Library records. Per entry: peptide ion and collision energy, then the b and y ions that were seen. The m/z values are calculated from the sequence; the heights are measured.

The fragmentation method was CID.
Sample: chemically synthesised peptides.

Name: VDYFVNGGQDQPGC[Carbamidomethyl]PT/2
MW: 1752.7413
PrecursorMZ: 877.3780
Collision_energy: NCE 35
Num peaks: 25
377.1489 5 y3+
378.1660 6 b3+
434.1704 1 y4+
525.2344 15 b4+
531.2231 100 y5+
624.3028 30 b5+
659.2817 13 y6+
738.3457 16 b6+
774.3087 14 y7+
795.3672 8 b7+
852.3887 5 b8+
902.3672 5 y8+
959.3887 7 y9+
980.4472 10 b9+
1016.4102 23 y10+
1095.4741 14 b10+
1130.4531 53 y11+
1223.5327 83 b11+
1229.5215 10 y12+
1320.5854 1 b12+
1376.5900 4 y13+
1377.6069 8 b13+
1537.6376 56 b14+
1539.6533 28 y14+
1634.6904 1 b15+

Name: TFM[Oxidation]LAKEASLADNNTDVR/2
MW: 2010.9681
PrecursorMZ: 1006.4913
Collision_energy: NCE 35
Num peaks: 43
389.2143 10 y3+
396.1588 11 b3+
490.2620 8 y4+
498.2469 9 b9++
509.2428 10 b4+
509.2516 10 y9++
554.7890 4 b10++
580.2800 17 b5+
588.2862 7 y11++
590.3076 6 b11++
604.3049 10 y5+
647.8210 5 b12++
652.8075 61 y12++
704.8425 29 b13++
708.3749 16 b6+
716.8550 19 y13++
718.3478 100 y6+
752.3735 1 y14++
761.8640 15 b14++
808.9156 10 y15++
812.3878 13 b15++
833.3748 58 y7+
837.4175 37 b7+
869.9012 14 b16++
882.4332 61 y16++
904.4119 86 y8+
908.4546 39 b8+
955.9675 39 y17++
1017.4960 30 y9+
1104.5280 85 y10+
1108.5707 22 b10+
1175.5651 94 y11+
1179.6078 16 b11+
1294.6348 91 b12+
1304.6077 88 y12+
1408.6777 16 b13+
1432.7026 71 y13+
1503.7397 43 y14+
1522.7206 5 b14+
1616.8239 8 y15+
1623.7683 4 b15+
1738.7953 61 b16+
1837.8636 17 b17+

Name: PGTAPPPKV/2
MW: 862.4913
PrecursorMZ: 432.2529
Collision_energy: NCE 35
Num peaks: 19
155.0815 7 b2+
220.6470 1 y4++
246.1812 3 y2+
256.1292 11 b3+
269.1734 7 y5++
304.6920 1 y6++
327.1663 34 b4+
343.2340 10 y3+
355.2158 1 y7++
373.7134 13 b8++
383.7265 1 y8++
440.2867 15 y4+
521.2719 7 b6+
537.3395 100 y5+
608.3766 10 y6+
618.3246 4 b7+
709.4243 10 y7+
746.4196 4 b8+
766.4457 10 y8+

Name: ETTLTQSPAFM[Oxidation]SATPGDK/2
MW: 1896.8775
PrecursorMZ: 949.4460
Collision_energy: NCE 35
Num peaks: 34
319.1612 1 y3+
332.1452 1 b3+
416.2140 53 y4+
445.2293 3 b4+
517.2617 16 y5+
520.7395 1 y10++
546.2770 6 b5+
569.2659 4 y11++
588.2988 8 y6+
674.3356 9 b6+
675.3308 11 y7+
676.8112 6 y13++
727.3350 7 y14++
761.3676 12 b7+
783.8771 9 y15++
822.3662 10 y8+
834.4009 9 y16++
858.4203 2 b8+
884.9247 8 y17++
929.4575 4 b9+
969.4346 9 y9+
1040.4717 3 y10+
1076.5259 3 b10+
1137.5245 100 y11+
1223.5613 9 b11+
1224.5565 73 y12+
1310.5933 2 b12+
1352.6151 15 y13+
1381.6304 15 b13+
1453.6627 27 y14+
1482.6781 43 b14+
1566.7468 1 y15+
1667.7946 1 y16+
1751.7793 3 b17+

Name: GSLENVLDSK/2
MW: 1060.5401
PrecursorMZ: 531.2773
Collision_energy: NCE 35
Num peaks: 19
234.1448 38 y2+
258.1448 6 b3+
281.1658 1 y5++
349.1718 99 y3+
387.1874 22 b4+
402.7085 1 y7++
459.2505 100 y8++
462.2558 72 y4+
501.2303 8 b5+
502.7666 6 y9++
561.3243 22 y5+
600.2988 26 b6+
675.3672 85 y6+
713.3828 33 b7+
804.4098 73 y7+
828.4098 32 b8+
915.4418 7 b9+
917.4938 18 y8+
1004.5259 1 y9+

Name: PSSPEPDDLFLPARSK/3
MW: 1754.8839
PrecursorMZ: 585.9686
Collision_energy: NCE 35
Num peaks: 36
185.0921 4 b2+
195.6266 1 y3++
231.1452 1 y4++
234.1448 1 y2+
272.1241 5 b3+
279.6715 11 y5++
336.2136 5 y6++
369.1768 1 b4+
390.2459 1 y3+
409.7478 3 y7++
461.2831 4 y4+
466.2898 13 y8++
498.2195 7 b5+
523.8033 11 y9++
558.3358 88 y5+
595.2722 1 b6+
629.8431 49 y11++
671.4199 19 y6+
694.3644 7 y12++
710.2991 4 b7+
742.8908 100 y13++
761.8804 1 b14++
786.4069 99 y14++
805.3965 2 b15++
818.4883 9 y7+
825.3261 16 b8+
829.9229 47 y15++
931.5724 2 y8+
938.4102 18 b9+
1046.5994 1 y9+
1085.4786 15 b10+
1161.6262 1 y10+
1198.5626 2 b11+
1258.6790 1 y11+
1387.7216 1 y12+
1522.7537 1 b14+

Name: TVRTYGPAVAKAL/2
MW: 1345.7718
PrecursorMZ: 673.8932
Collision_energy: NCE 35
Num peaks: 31
201.1234 1 b2+
203.1390 1 y2+
331.2340 6 y3+
335.2183 1 y7++
357.2245 3 b3+
388.2085 1 b7++
402.2711 7 y4+
423.7271 3 b8++
445.2607 1 y9++
458.2722 2 b4+
473.2613 4 b9++
495.7846 1 y10++
501.3395 2 y5+
508.7798 5 b10++
572.8273 7 b11++
573.8351 4 y11++
608.3458 100 b12++
621.3355 5 b5+
623.3693 1 y12++
669.4294 1 y7+
678.3569 1 b6+
726.4509 2 y8+
775.4097 1 b7+
846.4468 10 b8+
889.5142 1 y9+
945.5153 41 b9+
990.5618 2 y10+
1016.5524 54 b10+
1144.6473 4 b11+
1146.6630 2 y11+
1215.6844 1 b12+